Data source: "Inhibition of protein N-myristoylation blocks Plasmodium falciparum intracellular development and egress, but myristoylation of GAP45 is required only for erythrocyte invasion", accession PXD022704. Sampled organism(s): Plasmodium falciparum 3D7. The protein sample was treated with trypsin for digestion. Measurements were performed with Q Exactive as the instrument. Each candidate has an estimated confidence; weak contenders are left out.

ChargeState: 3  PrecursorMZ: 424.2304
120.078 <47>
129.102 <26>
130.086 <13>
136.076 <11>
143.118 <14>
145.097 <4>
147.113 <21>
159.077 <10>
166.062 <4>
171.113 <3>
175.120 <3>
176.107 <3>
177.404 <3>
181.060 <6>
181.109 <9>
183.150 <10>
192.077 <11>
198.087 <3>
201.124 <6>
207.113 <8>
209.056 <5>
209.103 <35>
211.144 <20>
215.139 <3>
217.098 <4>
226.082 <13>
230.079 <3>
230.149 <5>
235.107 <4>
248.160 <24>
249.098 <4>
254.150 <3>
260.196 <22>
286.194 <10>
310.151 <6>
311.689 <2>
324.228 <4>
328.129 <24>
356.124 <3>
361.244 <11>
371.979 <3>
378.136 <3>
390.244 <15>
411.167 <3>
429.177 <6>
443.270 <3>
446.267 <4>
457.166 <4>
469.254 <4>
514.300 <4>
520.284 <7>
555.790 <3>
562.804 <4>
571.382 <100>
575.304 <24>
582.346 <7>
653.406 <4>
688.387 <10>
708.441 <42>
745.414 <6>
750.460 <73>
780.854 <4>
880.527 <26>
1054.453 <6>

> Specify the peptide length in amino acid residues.
Residues: 11.

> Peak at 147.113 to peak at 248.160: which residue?
For a gap of 101.047, the match is threonine (T), with residue mass 101.048.

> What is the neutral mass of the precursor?
That works out to 1269.669 Da: (m/z − 1.00728) × 3.

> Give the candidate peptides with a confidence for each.
ENFTAHPIITK
Confidence: 99%
Also possible: nothing close

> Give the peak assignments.
147.113 -> y1 | 248.160 -> y2 | 361.244 -> y3 | 571.382 -> y5 | 286.194 -> y5 2+ | 708.441 -> y6 | 390.244 -> y7 2+ | 880.527 -> y8 | 514.300 -> y9 2+ | 129.102 -> y1-H2O | 130.086 -> y1-NH3 | 230.149 -> y2-H2O | 562.804 -> y10-NH3 2+ | 226.082 -> b2-H2O | 181.109 -> internal-AH-CO | 183.150 -> internal-PI-CO | 209.103 -> internal-AH | 211.144 -> internal-PI | 215.139 -> internal-IT | 310.151 -> internal-TAH | 324.228 -> internal-PII

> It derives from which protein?
2-oxoglutarate dehydrogenase E1 component (PF3D7_0820700, Q8I6S5), residues 625 to 635.

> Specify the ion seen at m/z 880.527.
mz=880.527; ion=y8; description=the last 8 residues (TAHPIITK), charge 1+

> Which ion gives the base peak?
The signal at m/z 571.382 is annotated y5: the last 5 residues (PIITK), charge 1+.

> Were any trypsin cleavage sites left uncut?
Missed sites: 0.